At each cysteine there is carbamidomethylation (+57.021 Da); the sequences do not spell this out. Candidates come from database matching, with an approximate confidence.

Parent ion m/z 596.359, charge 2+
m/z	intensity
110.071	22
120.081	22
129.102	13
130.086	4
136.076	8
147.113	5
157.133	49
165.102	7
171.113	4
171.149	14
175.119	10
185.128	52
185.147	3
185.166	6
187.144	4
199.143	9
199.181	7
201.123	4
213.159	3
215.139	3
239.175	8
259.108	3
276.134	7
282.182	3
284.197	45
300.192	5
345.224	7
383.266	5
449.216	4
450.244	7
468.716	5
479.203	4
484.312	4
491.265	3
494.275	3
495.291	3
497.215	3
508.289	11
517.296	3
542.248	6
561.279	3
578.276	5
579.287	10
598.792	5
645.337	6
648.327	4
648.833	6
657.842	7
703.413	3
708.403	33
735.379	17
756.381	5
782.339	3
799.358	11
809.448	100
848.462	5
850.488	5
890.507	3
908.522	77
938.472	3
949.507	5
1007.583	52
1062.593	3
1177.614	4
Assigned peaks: imm Y at 136.076; a2 at 157.133; internal GL at 171.113; internal VV-CO at 171.149; y1 at 175.119; b2 at 185.128; internal IV-CO at 185.166; internal TL-CO at 187.144; internal VV at 199.143; internal VT at 201.123; internal IV at 213.159; internal TL at 215.139; internal VVT-H2O at 282.182; b3 at 284.197; internal VVT at 300.192; y3 at 345.224; b4 at 383.266; b5 at 484.312; y4-NH3 at 491.265; y9-H2O++ at 495.291; y4 at 508.289; y6 at 708.403; y7 at 809.448; y8-H2O at 890.507; y8 at 908.522; y9 at 1007.583
Assignment: AIVVTLSYGLR (0.99)
Elemental formula: C55H94N14O15; Monoisotopic mass: 1190.7023 Da; Explained intensity: 68%; Protein match: Integrin alpha-7 (Itga7, Q61738); Position in protein: 632-642; Precursor neutral mass: 1190.703 Da

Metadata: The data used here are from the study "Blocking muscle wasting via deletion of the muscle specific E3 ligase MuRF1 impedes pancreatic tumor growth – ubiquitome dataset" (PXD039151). Sample organism: Mus musculus. Recorded for this sample: material: tibialis anterior muscle (pooled); extract: diGly (K-ε-GG) ubiquitin remnant peptide enrichment. Digestion: trypsin. The mass spectrometer used was Orbitrap Fusion Lumos, with HCD as the fragmentation method.